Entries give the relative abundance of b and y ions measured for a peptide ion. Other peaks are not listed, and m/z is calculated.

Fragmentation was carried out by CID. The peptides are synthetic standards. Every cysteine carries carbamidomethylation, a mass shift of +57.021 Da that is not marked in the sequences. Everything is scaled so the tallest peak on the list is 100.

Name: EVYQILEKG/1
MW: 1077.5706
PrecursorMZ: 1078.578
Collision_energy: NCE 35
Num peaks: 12
333.177 2 y3
392.182 5 b3
446.261 21 y4
520.240 41 b4
559.345 23 y5
633.324 84 b5
687.404 13 y6
746.408 73 b6
850.467 39 y7
875.451 100 b7
949.535 7 y8
1003.546 11 b8

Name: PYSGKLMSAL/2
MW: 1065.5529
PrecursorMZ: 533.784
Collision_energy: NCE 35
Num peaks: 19
203.139 2 y2
261.123 25 b2
290.171 4 y3
348.155 8 b3
389.202 1 b7 2+
403.726 6 y8 2+
405.177 2 b4
421.212 6 y4
432.718 3 b8 2+
468.236 26 b9 2+
485.257 2 y9 2+
646.356 4 b6
662.391 2 y6
719.412 12 y7
777.396 12 b7
806.444 100 y8
864.428 6 b8
935.466 7 b9
969.507 15 y9

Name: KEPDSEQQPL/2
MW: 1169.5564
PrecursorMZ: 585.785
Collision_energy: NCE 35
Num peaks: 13
229.155 58 y2
258.145 3 b2
357.213 5 y3
470.225 4 b4
471.712 7 b8 2+
485.272 2 y4
520.238 16 b9 2+
557.257 5 b5
686.299 5 b6
701.346 2 y6
814.358 12 b7
913.426 18 y8
942.416 100 b8